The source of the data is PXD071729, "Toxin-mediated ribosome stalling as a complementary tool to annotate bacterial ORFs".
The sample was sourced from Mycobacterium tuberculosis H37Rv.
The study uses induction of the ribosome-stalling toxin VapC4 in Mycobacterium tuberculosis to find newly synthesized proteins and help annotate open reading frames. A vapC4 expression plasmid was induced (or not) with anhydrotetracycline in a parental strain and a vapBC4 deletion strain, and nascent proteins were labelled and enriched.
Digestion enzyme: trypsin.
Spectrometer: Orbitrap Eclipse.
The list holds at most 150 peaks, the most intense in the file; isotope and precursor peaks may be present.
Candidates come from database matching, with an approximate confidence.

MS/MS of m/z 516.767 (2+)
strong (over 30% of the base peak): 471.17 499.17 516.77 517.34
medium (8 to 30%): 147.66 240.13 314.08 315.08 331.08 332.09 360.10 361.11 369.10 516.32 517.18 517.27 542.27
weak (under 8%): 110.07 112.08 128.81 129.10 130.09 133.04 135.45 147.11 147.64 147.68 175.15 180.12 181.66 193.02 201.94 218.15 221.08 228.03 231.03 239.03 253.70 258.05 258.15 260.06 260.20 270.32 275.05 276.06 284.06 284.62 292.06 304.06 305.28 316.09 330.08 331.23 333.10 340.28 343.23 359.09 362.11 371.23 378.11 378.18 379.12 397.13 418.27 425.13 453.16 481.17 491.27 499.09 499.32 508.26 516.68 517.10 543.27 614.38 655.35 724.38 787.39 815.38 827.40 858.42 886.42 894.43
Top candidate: RAAQDLC[Carbamidomethyl]AK, very strong, 99%
Formula: C41H73N15O14S
Share of listed intensity explained: 24%
Backbone bonds with an ion: 4 of 8
Species: Mycobacterium tuberculosis
Measured neutral mass: 1031.519 Da
Residues whose order the peaks leave open: R1-D5
Fragment matches:
m/z 129.10: y(1)-H2O
m/z 130.09: y(1)-NH3
m/z 133.04: imm C(cam)
m/z 147.11: y(1)
m/z 218.15: y(2)
m/z 378.18: y(3)
m/z 491.27: y(4)
m/z 508.26: p-NH3++
m/z 516.77: p++
m/z 517.27: p++ 13C
m/z 542.27: b(5)
m/z 543.27: b(5) 13C
m/z 655.35: b(6)
m/z 787.39: y(7)-H2O
m/z 815.38: b(7)
m/z 858.42: y(8)-H2O
m/z 886.42: b(8)